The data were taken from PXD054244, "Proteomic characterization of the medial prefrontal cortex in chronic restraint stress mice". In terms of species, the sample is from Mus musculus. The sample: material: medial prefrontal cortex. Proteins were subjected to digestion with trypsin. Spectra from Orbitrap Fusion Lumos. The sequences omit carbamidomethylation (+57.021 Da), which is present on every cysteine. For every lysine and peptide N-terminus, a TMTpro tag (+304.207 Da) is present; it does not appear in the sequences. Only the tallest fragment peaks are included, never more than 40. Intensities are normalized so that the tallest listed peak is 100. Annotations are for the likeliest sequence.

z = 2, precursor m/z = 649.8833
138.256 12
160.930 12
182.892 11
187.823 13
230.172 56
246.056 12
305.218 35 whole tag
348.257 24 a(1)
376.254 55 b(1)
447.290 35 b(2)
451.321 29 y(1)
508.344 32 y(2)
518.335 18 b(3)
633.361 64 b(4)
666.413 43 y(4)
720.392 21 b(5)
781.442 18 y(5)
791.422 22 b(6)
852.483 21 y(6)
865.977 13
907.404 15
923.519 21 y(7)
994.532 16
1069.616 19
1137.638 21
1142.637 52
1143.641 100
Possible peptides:
1. AAADSAGK, probability 99%
PTMs: only the fixed ones; Molecular formula: C43[13C]14H97N11[15N]4O18; Calculated mass: 1297.7487 Da; Precursor mass error: +2.6 ppm; Intensity explained: 55%; Bond coverage: 7 of 7; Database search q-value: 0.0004; Protein match: Ankyrin-2 (Ank2, Q8C8R3); Location: 587-594; Neutral mass: 1297.752 Da; Residues whose order the peaks leave open: none